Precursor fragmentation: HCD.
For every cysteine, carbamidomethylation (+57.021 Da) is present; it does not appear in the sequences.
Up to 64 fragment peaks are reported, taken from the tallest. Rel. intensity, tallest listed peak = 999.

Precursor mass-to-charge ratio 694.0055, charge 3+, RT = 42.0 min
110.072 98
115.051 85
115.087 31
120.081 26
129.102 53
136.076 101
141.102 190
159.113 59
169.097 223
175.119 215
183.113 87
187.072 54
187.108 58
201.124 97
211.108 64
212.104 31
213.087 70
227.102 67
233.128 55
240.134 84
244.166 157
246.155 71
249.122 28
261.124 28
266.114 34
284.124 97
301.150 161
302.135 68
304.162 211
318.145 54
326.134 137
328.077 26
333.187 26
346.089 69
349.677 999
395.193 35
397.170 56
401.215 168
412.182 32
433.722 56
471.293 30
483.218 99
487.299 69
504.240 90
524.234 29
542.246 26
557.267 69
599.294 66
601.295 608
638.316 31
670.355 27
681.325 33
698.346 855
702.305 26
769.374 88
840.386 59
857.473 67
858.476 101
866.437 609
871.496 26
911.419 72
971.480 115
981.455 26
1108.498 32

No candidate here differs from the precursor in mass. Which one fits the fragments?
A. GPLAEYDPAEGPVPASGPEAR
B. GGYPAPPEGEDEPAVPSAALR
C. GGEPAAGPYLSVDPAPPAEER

Candidate C, GGEPAAGPYLSVDPAPPAEER. How many b and y ions match? 2 for A, 3 for B and 13 for C.

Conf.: 0.99
Peak labels: b2 115.051, imm. Y 136.076, PA-CO internal 141.102, SV-CO internal 159.113, PA internal 169.097, y1 175.119, LS-H2O internal 183.113, GE internal 187.072, SV internal 187.108, LS internal 201.124, DP internal 213.087, EP internal 227.102, PY-CO internal 233.128, PAA internal 240.134, PY internal 261.124, GEP-H2O internal 266.114, GEP internal 284.124, y5++ 301.150, SVD internal 302.135, y2 304.162, GPY internal 318.145, y6++ 349.677, PPAE internal 395.193, b5 412.182, y8++ 433.722, b6 483.218, y4 504.240, PPAEE internal 524.234, PAAGPY internal 557.267, y5 601.295, y6-NH3 681.325, y6 698.346, y8 866.437, y9 981.455